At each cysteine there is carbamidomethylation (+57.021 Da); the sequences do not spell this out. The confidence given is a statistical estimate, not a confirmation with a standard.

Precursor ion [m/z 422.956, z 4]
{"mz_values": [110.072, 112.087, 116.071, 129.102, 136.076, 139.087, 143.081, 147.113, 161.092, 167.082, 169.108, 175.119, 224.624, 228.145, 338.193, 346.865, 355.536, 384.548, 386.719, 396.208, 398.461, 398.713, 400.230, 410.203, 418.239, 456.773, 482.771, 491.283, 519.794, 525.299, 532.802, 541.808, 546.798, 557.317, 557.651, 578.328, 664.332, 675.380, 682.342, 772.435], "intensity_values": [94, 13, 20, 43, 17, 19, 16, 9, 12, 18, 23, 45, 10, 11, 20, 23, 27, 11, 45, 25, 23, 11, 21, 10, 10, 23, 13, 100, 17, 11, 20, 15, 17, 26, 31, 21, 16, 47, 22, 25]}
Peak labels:
Imm-H	110.072
Imm-R-17	112.087
y(1)	175.119
b(4)-98^2+	224.624
b(2)	228.145
y(6)^2+	338.193
y(7)^2+	386.719
precursor-98^4+	398.461
precursor-98^4+ isotope	398.713
b(7)-98^2+	410.203
y(5)	578.328
y(6)	675.380
b(6)-98	682.342
y(7)	772.435
Suggested sequence: RAHT[+79.9663]FSHPPSSTKR
Reliability: 95%
Not ruled out: RAHTFS[+79.9663]HPPSSTKR [5%]
Calculated mass: 1687.7944 Da
Explained intensity: 40%
Protein: TBC1 domain family member 4 (TBC1D4, O60343)
Location: 639-652
Observed mass: 1687.795 Da
Order not fixed by the main ion series: R1-A2, H3-H7, S10-K13

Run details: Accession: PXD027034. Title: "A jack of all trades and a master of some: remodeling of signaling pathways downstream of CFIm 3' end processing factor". The specimen is from Homo sapiens. Recorded for this sample: material: cultured cells (cell line). Note that the instrument was Q Exactive HF.